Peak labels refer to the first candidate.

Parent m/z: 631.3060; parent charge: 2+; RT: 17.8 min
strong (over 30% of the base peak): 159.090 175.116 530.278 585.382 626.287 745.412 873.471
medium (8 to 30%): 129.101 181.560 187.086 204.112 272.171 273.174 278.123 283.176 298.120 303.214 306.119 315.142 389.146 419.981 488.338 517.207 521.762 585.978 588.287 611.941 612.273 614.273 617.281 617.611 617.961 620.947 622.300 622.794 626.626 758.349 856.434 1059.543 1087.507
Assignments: 159.090 -> immonium W | 175.116 -> y1 | 283.176 -> internal-PGK | 303.214 -> y2 | 315.142 -> internal-WQ | 389.146 -> b3 | 488.338 -> y4 | 517.207 -> b4 | 521.762 -> y8-NH3++ | 530.278 -> y8++ | 585.382 -> y5 | 622.300 -> prec-H2O++ | 622.794 -> prec-NH3++ | 745.412 -> y6 | 856.434 -> y7-NH3 | 873.471 -> y7 | 1059.543 -> y8 | 1087.507 -> b9
Match: SDWQC(cam)PGKKR
How sure: secure, 99%
Other candidates: none in contention
Molecular formula: C53H84N18O16S; Calculated monoisotopic mass: 1260.6033 Da; Precursor mass error: -4.7 ppm; Backbone bonds with an ion: 7 of 9; Source protein: Antileukoproteinase (SLPI, P03973); Position in protein: 53-62; Species: Homo sapiens; Order not shown by the fragments: S1-D2, G7-K8

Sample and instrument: Derived from Homo sapiens. Sample details: material: tear fluid; extract: endogenous peptides (10 kDa filtrate). Enzyme field: none; sample not digested. Run on Orbitrap Eclipse, fragmented with HCD.